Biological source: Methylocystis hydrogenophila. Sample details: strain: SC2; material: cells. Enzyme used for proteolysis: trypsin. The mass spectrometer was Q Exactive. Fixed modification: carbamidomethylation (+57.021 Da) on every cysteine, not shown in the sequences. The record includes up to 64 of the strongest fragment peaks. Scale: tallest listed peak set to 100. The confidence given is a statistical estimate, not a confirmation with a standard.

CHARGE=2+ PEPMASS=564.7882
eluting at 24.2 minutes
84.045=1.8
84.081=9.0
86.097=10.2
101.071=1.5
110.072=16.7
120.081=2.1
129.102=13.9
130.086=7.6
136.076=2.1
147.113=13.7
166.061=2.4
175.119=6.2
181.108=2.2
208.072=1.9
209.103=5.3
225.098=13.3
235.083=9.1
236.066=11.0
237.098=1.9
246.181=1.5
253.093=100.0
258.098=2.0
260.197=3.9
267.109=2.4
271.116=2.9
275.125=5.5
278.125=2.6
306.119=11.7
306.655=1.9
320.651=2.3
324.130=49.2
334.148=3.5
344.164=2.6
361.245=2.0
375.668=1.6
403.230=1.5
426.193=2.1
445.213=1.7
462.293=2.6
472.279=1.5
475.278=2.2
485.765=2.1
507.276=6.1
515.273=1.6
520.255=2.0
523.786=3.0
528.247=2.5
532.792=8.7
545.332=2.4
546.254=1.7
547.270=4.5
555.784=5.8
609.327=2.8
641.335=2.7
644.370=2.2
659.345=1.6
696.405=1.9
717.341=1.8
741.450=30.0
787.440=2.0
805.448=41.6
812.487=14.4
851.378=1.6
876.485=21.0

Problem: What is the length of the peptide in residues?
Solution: Its length is 10 residues.

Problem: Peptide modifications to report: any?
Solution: Yes: oxidation on M6.

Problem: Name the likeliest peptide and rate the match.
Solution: {"DHAPVM(ox)TTLK": 0.99}

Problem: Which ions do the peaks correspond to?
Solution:
253.093: b2
324.130: b3
805.448: y7
741.450: y7-CH4SO
876.485: y8
110.072: immonium H
812.487: y8-CH4SO
129.102: y1-H2O
147.113: y1
225.098: a2
306.119: b3-H2O
86.097: immonium L/I
235.083: b2-H2O
84.081: immonium K-NH3
532.792: prec-CH4SO²⁺
130.086: y1-NH3
507.276: y9²⁺
555.784: prec-H2O²⁺
209.103: internal HA
260.197: y2
334.148: b6²⁺
609.327: y5
462.293: y4
344.164: internal PVM(ox)
545.332: y5-CH4SO
181.108: internal HA-CO
475.278: y9-CH4SO²⁺
426.193: b8-H2O²⁺
361.245: y3
787.440: y7-H2O
520.255: b5
445.213: internal PVM(ox)T
851.378: b8-H2O
375.668: b7-H2O²⁺
659.345: internal PVM(ox)TTL
403.230: y7²⁺

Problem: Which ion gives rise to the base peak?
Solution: That's b2 at m/z 253.093, in other words the first 2 residues (DH), charge 1+.

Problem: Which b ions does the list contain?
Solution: b2, b3, b5 and b6.

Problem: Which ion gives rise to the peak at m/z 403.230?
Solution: It is y7²⁺ at m/z 403.230: the last 7 residues (PVMTTLK), charge 2+.

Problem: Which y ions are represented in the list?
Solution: y1, y2, y3, y4, y5, y7, y8 and y9.